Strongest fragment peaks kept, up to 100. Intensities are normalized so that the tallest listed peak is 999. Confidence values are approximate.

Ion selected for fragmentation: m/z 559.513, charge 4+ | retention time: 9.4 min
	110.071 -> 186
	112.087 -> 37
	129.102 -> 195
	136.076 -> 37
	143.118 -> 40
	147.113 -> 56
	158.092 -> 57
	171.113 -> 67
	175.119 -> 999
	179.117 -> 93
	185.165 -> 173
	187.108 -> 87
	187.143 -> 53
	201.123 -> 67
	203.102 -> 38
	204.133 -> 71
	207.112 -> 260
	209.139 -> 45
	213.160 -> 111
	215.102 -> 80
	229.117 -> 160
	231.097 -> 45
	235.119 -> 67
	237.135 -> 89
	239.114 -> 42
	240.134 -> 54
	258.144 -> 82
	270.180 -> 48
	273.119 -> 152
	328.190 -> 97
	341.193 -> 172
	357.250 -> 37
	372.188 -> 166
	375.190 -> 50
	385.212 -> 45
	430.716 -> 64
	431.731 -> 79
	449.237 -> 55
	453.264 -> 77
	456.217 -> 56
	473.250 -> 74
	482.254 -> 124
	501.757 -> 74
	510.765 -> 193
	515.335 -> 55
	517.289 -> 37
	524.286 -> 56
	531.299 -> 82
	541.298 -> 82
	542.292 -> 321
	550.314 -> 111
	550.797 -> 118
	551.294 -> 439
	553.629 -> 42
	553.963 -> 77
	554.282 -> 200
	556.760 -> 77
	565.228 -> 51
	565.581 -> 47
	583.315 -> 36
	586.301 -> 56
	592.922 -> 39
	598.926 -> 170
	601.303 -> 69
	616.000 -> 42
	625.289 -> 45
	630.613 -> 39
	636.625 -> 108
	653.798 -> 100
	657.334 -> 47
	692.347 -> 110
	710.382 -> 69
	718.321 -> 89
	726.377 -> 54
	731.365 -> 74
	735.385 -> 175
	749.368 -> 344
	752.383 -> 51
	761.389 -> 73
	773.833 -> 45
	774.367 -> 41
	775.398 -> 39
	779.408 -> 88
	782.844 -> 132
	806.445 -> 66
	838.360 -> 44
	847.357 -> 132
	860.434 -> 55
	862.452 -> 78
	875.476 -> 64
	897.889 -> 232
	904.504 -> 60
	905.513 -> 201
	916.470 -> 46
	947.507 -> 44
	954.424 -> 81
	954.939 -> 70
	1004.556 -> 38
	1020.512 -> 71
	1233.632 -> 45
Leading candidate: IDVLTEEEGHSGSSHAHHHR, 0.99
Chemical formula: C92H139N33O33
Calculated monoisotopic mass: 2234.0213 Da
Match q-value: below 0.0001
Protein match: Pyridinium-3,5-bisthiocarboxylic acid mononucleotide nickel insertion protein (larC, B2ULM9)
Residues: 61-80
Taxon: Akkermansia muciniphila
Residues whose order the peaks leave open: I1-D2, S11-H15
Peak identities:
175.119,y1
897.889,y16 2+
110.071,H immonium
598.926,y16 3+
229.117,b2
782.844,y14 2+
847.357,y15 2+
636.625,y17 3+
653.798,y12 2+
328.190,b3
718.321,y13 2+
954.424,y17 2+
556.760,y10 2+
201.123,a2
158.092,y1-NH3
586.301,y4
449.237,y3
657.334,y5
773.833,y14-H2O 2+
625.289,y11 2+
838.360,y15-H2O 2+
112.087,R-NH3 immonium

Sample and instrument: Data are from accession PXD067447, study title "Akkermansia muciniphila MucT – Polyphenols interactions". The sample comes from Akkermansia muciniphila ATCC BAA-835. The sample: strain: MucT (ATCC BAA-835); material: cells; medium: basal medium; treatment: vehicle control; time: 12 h. Proteins were cut into peptides with trypsin. Note that the data were acquired on Orbitrap Exploris 480 with HCD fragmentation.